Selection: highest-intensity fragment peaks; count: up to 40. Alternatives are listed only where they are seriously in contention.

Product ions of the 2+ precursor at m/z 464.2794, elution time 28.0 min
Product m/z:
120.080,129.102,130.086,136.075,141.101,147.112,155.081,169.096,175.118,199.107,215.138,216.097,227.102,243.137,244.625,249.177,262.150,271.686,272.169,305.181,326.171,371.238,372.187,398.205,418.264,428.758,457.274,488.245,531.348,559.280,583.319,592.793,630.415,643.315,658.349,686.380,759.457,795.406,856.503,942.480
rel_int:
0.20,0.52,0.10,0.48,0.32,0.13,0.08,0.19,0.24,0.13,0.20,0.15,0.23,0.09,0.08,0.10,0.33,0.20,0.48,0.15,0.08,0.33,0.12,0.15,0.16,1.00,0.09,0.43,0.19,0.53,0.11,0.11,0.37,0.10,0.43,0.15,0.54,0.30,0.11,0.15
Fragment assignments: 428.758 is y8++, 759.457 is y7, 129.102 is y1-H2O, 630.415 is y6, 141.101 is a2, 531.348 is y5, 169.096 is b2, 418.264 is y4, 305.181 is y3, 147.112 is y1, 856.503 is y8, 130.086 is y1-NH3, 326.171 is int PEV
Best match: APEVILGTK
Confidence in the match: secure, 99%
Formula: C42H74N10O13; Calculated monoisotopic mass: 926.5437 Da; Mass error: +0.6 ppm; Matched intensity: 39%; Backbone bonds with an ion: 7 of 8; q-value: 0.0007; Protein: Dual specificity tyrosine-phosphorylation-regulated kinase mbk-2 (mbk-2, Q9XTF3); Protein positions: 629-637; Taxon: Caenorhabditis elegans; Order not fixed by the main ion series: G7-T8

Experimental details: The sample originates from Caenorhabditis elegans. Sample details: material: embryos; treatment: heat stress (26 °C); extract: GFP-Trap immunoprecipitation. The protease used was trypsin. Instrument: Orbitrap Exploris 480; fragmentation: HCD.